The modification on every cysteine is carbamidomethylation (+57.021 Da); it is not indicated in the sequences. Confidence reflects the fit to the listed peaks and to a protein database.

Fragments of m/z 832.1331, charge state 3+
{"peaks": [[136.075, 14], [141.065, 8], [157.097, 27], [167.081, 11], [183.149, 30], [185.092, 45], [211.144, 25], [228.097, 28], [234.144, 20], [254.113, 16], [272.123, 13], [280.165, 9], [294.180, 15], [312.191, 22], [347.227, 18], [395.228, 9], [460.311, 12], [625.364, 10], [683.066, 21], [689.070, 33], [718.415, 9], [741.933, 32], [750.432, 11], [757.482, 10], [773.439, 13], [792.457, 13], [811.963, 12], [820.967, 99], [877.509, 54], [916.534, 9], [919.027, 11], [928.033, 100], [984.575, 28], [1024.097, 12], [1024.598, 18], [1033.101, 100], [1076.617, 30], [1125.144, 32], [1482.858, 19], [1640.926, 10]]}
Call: ASSPSPLTIGTPESQRKPSIILSK
Certainty: secure, 99%
PTMs: none | Elemental formula: C109H188N30O36 | Mass error: -1.1 ppm | Intensity explained: 88% | Cleavages seen: 13 of 23 | Protein match: mRNA-decapping enzyme 1A (DCP1A, Q9NPI6) | Residues: 521-544 | Taxon: Homo sapiens | Precursor neutral mass: 2493.377 Da | Residues whose order the peaks leave open: A1-S3, P12-K17, P18-I20, S23-K24
Annotated peaks: b2-H2O 141.065 | internal-SP-CO 157.097 | internal-SP-H2O 167.081 | internal-PL-CO 183.149 | internal-SP 185.092 | internal-PL 211.144 | b3-H2O 228.097 | y2 234.144 | internal-SSP-H2O 254.113 | internal-SSP 272.123 | internal-PLT-H2O 294.180 | internal-PLT 312.191 | y3 347.227 | internal-PSPL 395.228 | y4 460.311 | y13++ 741.933 | y21+++ 750.432 | y7 757.482 | y14++ 792.457 | y15-H2O++ 811.963 | y15++ 820.967 | y16++ 877.509 | y17-H2O++ 919.027 | y17++ 928.033 | y18++ 984.575 | y19-H2O++ 1024.097 | y19-H2O++ isotope 1024.598 | y19++ 1033.101 | y20++ 1076.617 | y21++ 1125.144 | y13 1482.858 | y15 1640.926

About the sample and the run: The sample was prepared from Homo sapiens. Sample details: strain: HEK293; material: cells; extract: total proteome; method: SILAC labelling; fraction: 04. Digestion was done with trypsin. Fragmented using HCD.